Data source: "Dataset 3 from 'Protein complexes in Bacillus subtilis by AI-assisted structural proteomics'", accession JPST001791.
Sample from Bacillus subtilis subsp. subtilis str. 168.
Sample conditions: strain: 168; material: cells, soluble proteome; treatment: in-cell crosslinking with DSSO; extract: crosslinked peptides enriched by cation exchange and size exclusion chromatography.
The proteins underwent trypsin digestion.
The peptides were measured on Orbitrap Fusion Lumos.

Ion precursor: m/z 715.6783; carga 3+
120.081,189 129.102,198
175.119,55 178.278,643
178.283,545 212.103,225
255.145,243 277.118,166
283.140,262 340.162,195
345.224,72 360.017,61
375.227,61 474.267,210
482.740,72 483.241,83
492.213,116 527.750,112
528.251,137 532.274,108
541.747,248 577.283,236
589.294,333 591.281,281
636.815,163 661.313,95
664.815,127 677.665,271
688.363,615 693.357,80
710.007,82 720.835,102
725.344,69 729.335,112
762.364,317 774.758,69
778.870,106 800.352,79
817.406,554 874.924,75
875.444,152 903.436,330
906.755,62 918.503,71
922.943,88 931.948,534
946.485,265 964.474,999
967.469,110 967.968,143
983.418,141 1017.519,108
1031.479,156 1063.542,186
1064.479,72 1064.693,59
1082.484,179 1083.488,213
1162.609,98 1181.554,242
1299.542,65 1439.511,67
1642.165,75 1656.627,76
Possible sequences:
1. GGPAGGDGGKGGDVVFEVDEGLR [secure, 99%]
Formula: C90H141N27O34
Theoretical neutral mass: 2144.0134 Da
Precursor mass error: -0.2 ppm
Matched intensity: 66%
Bond coverage: 14 of 22
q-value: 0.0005
Taxon: Bacillus subtilis
Observed mass: 2144.013 Da
Order not shown by the fragments: D7-D13, G21-L22
Ions assigned: 175.119 y1, 345.224 y3, 474.267 y4, 589.294 y5, 688.363 y6, 817.406 y7, 964.474 y8, 482.740 y8^2+, 1063.542 y9, 532.274 y9^2+, 1162.609 y10, 874.924 y17^2+, 903.436 y18^2+, 931.948 y19^2+, 967.469 y20^2+, 677.665 y21^3+, 212.103 b3, 283.140 b4, 340.162 b5, 983.418 b13, 492.213 b13^2+, 1082.484 b14, 541.747 b14^2+, 1181.554 b15, 591.281 b15^2+, 664.815 b16^2+, 729.335 b17^2+, 778.870 b18^2+, 922.943 y19-H2O^2+, 1064.479 b14-H2O, 255.145 a4, 710.007 parent-NH3^3+, 277.118 internal FE, 120.081 imm. F, 483.241 y8^2+ isotope, 967.968 y20^2+ isotope, 1083.488 b14 isotope